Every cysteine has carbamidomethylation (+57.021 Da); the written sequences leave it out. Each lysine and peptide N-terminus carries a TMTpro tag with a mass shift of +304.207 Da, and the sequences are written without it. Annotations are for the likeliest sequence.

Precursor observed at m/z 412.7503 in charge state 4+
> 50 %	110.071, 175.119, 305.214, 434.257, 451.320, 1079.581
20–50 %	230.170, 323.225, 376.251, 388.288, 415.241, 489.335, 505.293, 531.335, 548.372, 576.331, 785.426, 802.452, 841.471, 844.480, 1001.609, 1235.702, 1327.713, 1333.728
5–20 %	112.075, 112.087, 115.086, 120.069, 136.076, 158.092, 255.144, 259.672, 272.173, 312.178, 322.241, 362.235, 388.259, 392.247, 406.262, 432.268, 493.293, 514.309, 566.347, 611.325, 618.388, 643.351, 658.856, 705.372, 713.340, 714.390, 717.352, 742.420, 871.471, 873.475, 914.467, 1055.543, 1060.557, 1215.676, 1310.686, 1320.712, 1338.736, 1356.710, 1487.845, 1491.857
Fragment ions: y1 +K at 451.320, y2 +P at 548.372, y4++ +AR at 388.259, y6 +PE at 1001.609, b1 +G at 362.235, b2++ +R at 259.672, b5 +EPE at 873.475, imm(R-NH3) at 112.087, tag ion at 305.214
Putative IDs: {"GREPEARPK": 0.90}
Mods: only the fixed ones; Theoretical neutral mass: 1646.9713 Da; Precursor error: +0.5 ppm; Matched intensity: 17%; Observed mass: 1646.972 Da; Stretches of unproven order: P4-E5, A6-R7

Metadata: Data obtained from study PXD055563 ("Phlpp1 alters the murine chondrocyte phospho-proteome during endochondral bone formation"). The sample material stems from Mus musculus. Cell lysis in SDS/TEAB, S-trap trypsin digestion, TMTpro labelling, basic pH fractionation into 12 concatenated fractions; part analysed as total proteome, rest Fe-NTA phosphopeptide enriched; nanoLC C18 120 min gradient, Orbitrap Eclipse DDA. Conditions of this sample: material: chondrocytes; extract: total protein (unenriched); fraction: 01. The digestion used trypsin.